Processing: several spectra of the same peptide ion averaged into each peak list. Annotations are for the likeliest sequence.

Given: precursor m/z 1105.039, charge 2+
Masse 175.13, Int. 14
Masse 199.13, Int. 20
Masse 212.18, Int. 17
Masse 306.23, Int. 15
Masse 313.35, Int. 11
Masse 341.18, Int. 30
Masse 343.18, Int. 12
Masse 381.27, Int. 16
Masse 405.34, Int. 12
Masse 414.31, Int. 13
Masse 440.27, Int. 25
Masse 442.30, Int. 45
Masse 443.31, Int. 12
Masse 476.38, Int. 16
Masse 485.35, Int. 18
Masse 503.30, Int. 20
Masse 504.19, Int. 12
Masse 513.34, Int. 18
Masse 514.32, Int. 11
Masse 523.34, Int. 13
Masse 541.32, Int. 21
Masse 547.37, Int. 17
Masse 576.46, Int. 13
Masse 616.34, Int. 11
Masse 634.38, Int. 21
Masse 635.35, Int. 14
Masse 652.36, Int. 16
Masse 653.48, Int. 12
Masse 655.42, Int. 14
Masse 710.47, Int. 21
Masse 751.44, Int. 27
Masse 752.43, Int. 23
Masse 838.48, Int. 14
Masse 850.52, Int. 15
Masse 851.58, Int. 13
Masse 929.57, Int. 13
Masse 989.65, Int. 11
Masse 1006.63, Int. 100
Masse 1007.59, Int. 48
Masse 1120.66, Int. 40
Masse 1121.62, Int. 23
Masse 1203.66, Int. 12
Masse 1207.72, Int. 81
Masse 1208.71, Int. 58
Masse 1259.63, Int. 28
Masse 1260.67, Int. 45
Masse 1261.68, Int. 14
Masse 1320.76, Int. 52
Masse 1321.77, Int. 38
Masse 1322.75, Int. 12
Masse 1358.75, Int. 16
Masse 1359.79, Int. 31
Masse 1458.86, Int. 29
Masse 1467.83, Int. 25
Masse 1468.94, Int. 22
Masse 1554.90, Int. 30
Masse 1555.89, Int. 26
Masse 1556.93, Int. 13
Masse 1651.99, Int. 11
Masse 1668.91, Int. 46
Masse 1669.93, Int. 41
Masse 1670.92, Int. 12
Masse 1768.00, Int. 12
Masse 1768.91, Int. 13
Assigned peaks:
y(1): 175.13
b(2): 199.13
y(2): 306.23
b(3): 313.35
y(3): 405.34
a(4): 414.31
b(4): 442.30
b(4) M+1: 443.31
y(4): 476.38
a(5): 513.34
b(5)-H2O: 523.34
b(5): 541.32
y(5): 547.37
b(6): 655.42
y(6): 710.47
y(7): 838.48
y(9)-NH3: 989.65
y(9): 1006.63
y(9) M+1: 1007.59
y(10): 1120.66
y(10) M+1: 1121.62
b(11): 1203.66
y(11): 1207.72
y(11) M+1: 1208.71
y(12): 1320.76
y(12) M+1: 1321.77
y(13): 1467.83
y(13) M+1: 1468.94
y(14): 1554.90
y(14) M+1: 1555.89
y(15): 1668.91
y(15) M+1: 1669.93
y(16): 1768.00
y(16) M+1: 1768.91
Suggested sequence: TPNEVNSFLSNPAQYAAVMR
Conf.: confident, 99%
Modified residues: none | Formula: C96H149N27O31S | Calculated monoisotopic mass: 2208.0634 Da | Matched intensity: 63% | Bonds covered: 17 of 19 | Order taken from the database: T1-P2, P12-A13

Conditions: Source organism: Zea mays. Ions fragmented via HCD. Fragments were measured at unit resolution, so match them within 0.5 m/z.